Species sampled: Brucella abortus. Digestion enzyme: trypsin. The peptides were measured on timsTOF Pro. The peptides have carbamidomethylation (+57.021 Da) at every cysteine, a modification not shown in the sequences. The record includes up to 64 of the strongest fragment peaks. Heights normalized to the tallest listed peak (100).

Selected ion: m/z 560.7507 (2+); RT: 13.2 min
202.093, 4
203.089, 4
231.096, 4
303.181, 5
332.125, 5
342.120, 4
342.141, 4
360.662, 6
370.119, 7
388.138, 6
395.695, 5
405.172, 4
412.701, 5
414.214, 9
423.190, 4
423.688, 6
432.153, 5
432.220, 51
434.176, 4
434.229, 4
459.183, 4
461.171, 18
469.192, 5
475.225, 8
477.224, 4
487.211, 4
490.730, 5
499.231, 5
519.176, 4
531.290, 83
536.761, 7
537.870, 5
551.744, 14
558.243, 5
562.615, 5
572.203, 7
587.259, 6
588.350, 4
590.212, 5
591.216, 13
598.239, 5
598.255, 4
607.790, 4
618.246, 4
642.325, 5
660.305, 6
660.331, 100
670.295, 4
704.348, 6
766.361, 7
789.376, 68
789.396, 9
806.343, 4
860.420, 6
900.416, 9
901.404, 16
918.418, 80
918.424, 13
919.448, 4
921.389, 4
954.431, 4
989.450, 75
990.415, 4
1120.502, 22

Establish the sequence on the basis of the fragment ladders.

Precursor record: m/z 560.7507 | charge 2+ | neutral mass 1119.487 Da.

Reading the y ions from the C-terminus, with water plus a proton (19.018) as the start:
y 303.181: +284.163 = a gap that could be Q + R
y 432.220: +129.039 = E
y 531.290: +99.070 = V
y 660.331: +129.041 = E
y 789.376: +129.045 = E
y 918.418: +129.042 = E
y 989.450: +71.032 = A
Last y ion to whole peptide (MH+): 131.04 = M

The b ions, taken from the N-terminus, build up from a proton (1.007):
b 332.125: +331.118 = unidentified residues
b 461.171: +129.046 = E
b 590.212: +129.041 = E

Reading, N- to C-terminus: MAEEEVE<284.163> (unresolved stretches are given as masses).

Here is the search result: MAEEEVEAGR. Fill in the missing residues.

Gap 284.163 -> AGR (284.160)
Whole peptide: calculated 1119.487 Da, measured 1119.487.

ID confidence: 0.99
Explained peaks: 303.18 -> y3, 432.22 -> y4, 531.29 -> y5, 660.33 -> y6, 789.38 -> y7, 918.42 -> y8, 989.45 -> y9, 332.13 -> b3, 461.17 -> b4, 590.21 -> b5, 414.21 -> y4-H2O, 642.33 -> y6-H2O, 900.42 -> y8-H2O, 572.20 -> b5-H2O, 551.74 -> precursor-H2O^2, 1120.50 -> precursor, 388.14 -> internal-EEE